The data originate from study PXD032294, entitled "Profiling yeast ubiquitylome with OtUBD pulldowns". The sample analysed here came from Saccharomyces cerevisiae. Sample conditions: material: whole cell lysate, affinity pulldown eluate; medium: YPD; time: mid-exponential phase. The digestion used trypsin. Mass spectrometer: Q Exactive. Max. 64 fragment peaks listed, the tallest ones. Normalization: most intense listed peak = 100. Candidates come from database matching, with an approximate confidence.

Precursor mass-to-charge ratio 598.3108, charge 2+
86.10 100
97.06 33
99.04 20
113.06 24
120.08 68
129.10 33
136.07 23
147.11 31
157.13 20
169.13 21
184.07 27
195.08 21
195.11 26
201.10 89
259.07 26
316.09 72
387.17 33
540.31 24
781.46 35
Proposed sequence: [Gln->pyro-Glu]-QM[Oxidation]GVLQFFVK
Reliability: very high
PTMs: cyclisation to pyroglutamate on the N-terminus and oxidation on M2 | Molecular formula: C57H86N12O14S | Mass error: -3.1 ppm | Matched intensity: 56% | Backbone bonds with an ion: 5 of 9 | Protein match: Nucleoporin NUP133 (NUP133, P36161) | Location: 471-480 | Order not fixed by the main ion series: Q1-M2, L5-Q6, F7-V9
Assigned peaks:
147.11: y1+
540.31: y4+
781.46: y6+
259.07: b2+
316.09: b3+
129.10: y1-H2O+
195.08: b2-CH4SO+
86.10: immonium L/I
120.08: immonium F